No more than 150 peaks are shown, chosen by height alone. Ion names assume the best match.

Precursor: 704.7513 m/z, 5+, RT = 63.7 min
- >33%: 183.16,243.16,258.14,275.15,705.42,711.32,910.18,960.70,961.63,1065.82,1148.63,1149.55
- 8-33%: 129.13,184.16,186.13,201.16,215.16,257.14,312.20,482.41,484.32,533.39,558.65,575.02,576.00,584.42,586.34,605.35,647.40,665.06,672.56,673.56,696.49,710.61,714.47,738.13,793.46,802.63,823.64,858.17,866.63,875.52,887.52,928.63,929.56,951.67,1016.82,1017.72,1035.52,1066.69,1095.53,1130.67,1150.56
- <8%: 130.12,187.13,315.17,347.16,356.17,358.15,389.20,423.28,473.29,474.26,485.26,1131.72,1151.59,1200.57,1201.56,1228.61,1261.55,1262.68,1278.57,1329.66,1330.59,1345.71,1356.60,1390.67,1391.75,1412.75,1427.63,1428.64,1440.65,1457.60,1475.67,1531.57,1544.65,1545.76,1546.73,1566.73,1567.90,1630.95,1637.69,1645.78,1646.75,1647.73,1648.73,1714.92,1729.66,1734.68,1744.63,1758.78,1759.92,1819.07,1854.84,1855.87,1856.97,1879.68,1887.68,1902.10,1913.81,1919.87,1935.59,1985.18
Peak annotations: y2 +QK = 275.15, y5 2+ +EAW(+31.99) = 347.16, y10 2+ = 673.56, y11 2+ +E = 738.13, y12 2+ +E = 802.63, y13 2+ +Q = 866.63, y14 2+ +S = 910.18, y15 +T = 1919.87, y15 2+ = 960.70, y16 2+ +I = 1016.82, y17 2+ +P = 1065.82, b2 +LE = 243.16, b3 +I = 356.17, b4 +K = 484.32, b5 +Y = 647.40, b7 +ID = 875.52, b10 +SAD = 1148.63, b10 2+ = 575.02, b11 +L = 1261.55, b12 +E = 1390.67, y1-H2O = 129.13, y2-H2O = 257.14, y2-NH3 = 258.14, y11-NH3 = 1457.60, y15-H2O 2+ = 951.67, a2 = 215.16, b11 isotope = 1262.68, b12 isotope = 1391.75
Proposed peptide: LEIKYIDSADLEPITSQEEPVRYHEAW(+31.99)QK
Conf.: moderate
Observed mass: 3518.720 Da

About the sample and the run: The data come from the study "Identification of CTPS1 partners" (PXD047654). Organism of origin: Homo sapiens. Sample conditions: strain: HEK293T; material: cells; extract: GFP-Trap immunoprecipitate, on-bead tryptic digest. Digested with trypsin. Peptides were fragmented with HCD and the spectra were recorded on Orbitrap Fusion. Fragments were measured at unit resolution, so match them within 0.5 m/z.